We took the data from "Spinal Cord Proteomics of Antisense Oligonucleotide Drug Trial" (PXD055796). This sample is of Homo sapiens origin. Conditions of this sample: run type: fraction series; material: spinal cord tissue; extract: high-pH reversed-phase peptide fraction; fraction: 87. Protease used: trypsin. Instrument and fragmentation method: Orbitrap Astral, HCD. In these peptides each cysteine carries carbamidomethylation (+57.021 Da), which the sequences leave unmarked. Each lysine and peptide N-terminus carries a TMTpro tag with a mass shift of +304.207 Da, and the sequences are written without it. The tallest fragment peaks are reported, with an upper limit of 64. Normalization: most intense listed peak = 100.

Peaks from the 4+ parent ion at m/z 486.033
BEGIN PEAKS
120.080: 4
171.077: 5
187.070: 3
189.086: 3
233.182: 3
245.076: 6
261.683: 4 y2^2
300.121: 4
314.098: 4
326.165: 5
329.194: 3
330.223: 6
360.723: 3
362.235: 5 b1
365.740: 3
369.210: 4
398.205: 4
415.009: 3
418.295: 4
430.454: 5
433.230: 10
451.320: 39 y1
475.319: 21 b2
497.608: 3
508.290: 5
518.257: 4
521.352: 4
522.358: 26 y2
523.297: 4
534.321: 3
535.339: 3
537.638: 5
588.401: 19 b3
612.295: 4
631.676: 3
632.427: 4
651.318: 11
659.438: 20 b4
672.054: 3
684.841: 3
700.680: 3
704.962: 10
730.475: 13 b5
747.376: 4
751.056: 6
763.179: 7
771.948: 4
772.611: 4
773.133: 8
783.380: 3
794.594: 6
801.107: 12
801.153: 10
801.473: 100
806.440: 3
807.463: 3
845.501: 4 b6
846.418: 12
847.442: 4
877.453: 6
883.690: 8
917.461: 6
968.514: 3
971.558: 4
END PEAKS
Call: GILAADESTGSIAK (prob. 99%)
Molecular formula: C72[13C]14H147N17[15N]4O28
Calculated monoisotopic mass: 1940.1076 Da
Explained intensity: 29%
Source protein: Fructose-bisphosphate aldolase A (ALDOA, P04075)
Position in protein: 29-42
Species: Homo sapiens